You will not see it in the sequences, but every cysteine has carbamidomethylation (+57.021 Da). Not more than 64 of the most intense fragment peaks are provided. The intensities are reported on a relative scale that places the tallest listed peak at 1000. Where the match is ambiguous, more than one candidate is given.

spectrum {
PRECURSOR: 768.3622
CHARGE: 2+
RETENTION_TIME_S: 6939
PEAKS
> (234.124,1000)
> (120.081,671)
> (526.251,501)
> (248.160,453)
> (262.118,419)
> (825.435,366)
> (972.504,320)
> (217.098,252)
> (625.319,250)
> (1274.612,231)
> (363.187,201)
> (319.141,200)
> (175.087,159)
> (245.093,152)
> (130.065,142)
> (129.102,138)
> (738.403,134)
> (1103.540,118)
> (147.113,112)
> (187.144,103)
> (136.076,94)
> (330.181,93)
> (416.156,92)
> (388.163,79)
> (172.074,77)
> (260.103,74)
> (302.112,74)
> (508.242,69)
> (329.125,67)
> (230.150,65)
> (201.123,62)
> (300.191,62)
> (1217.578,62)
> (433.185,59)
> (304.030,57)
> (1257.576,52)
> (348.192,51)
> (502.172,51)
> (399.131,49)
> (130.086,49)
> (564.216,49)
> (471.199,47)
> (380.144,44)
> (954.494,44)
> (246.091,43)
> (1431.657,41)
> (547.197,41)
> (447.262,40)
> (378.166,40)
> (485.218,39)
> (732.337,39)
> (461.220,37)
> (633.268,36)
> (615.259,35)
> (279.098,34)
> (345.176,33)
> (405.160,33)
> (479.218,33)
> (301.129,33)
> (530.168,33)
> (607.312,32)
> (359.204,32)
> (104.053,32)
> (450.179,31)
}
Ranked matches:
1. NFGNMFSLVYDTK 99%
Mods: none | Chemical formula: C70H102N16O21S | Cleavages seen: 11 of 12 | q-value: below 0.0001 | Protein's organism: Helicobacter cinaedi | Order taken from the database: N1-F2
Interpreted peaks:
* 234.124 = a2
* 120.081 = imm(F)
* 526.251 = y4
* 248.160 = y2
* 262.118 = b2
* 825.435 = y7
* 972.504 = y8
* 625.319 = y5
* 1274.612 = y11
* 363.187 = y3
* 319.141 = b3
* 245.093 = b2-NH3
* 129.102 = y1-H2O
* 738.403 = y6
* 1103.540 = y9
* 147.113 = y1
* 136.076 = imm(Y)
* 330.181 = int. FSL-H2O
* 416.156 = b4-NH3
* 302.112 = b3-NH3
* 508.242 = y4-H2O
* 230.150 = y2-H2O
* 201.123 = int. SL
* 300.191 = int. SLV
* 1217.578 = y10
* 433.185 = b4
* 1257.576 = y11-NH3
* 348.192 = int. FSL
* 130.086 = y1-NH3
* 380.144 = int. YDT
* 954.494 = y8-H2O
* 246.091 = int. NM
* 547.197 = b5-NH3
* 447.262 = int. FSLV
* 378.166 = int. VYD
* 279.098 = int. YD
* 345.176 = y3-H2O
* 301.129 = b3-H2O
* 607.312 = y5-H2O
* 104.053 = imm(M)
* 450.179 = int. FGNM

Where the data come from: Source organism: Helicobacter cinaedi CCUG 18818 = ATCC BAA-847. Sample details: strain: ATCC BAA-847. The enzyme used for digestion was trypsin. Data were collected on Q Exactive HF.